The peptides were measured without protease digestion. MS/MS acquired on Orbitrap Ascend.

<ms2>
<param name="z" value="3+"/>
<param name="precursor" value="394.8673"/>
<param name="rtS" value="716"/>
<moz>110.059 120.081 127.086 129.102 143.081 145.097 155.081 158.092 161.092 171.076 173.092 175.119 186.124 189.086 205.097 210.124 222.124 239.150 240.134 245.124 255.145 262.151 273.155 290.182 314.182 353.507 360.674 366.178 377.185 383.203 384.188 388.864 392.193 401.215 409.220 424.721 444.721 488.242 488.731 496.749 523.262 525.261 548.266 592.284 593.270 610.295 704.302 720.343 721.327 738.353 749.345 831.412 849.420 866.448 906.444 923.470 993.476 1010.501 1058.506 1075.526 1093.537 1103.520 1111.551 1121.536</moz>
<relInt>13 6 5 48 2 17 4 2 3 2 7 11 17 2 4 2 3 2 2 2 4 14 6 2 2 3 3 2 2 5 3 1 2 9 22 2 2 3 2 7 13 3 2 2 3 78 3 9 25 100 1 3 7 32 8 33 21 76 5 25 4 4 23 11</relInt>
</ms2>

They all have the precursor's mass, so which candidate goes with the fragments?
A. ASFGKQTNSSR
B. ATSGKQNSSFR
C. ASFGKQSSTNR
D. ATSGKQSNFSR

D
Matched ions (b and y): 3 for A, 9 for B, 2 for C and 11 for D.

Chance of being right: 99%
Ion assignments: 120.08 is imm. F, 145.10 is a_2, 155.08 is b_2-H2O, 158.09 is y_1-NH3, 161.09 is int(TS-CO), 171.08 is int(TS-H2O), 173.09 is b_2, 175.12 is y_1, 186.12 is int(GK), 189.09 is int(TS), 245.12 is y_2-NH3, 255.15 is int(SGK-H2O), 262.15 is y_2, 273.16 is int(SGK), 314.18 is int(GKQ), 360.67 is y_6-H2O^2, 388.86 is p-H2O^3, 392.19 is y_3-NH3, 401.22 is int(SGKQ), 409.22 is y_3, 424.72 is y_7-H2O^2, 496.75 is y_9-H2O^2, 523.26 is y_4, 592.28 is y_5-H2O, 593.27 is y_5-NH3, 610.30 is y_5, 720.34 is y_6-H2O, 721.33 is y_6-NH3, 738.35 is y_6, 849.42 is y_7-NH3, 866.45 is y_7, 906.44 is y_8-NH3, 923.47 is y_8, 993.48 is y_9-NH3, 1010.50 is y_9, 1093.54 is y_10-H2O, 1111.55 is y_10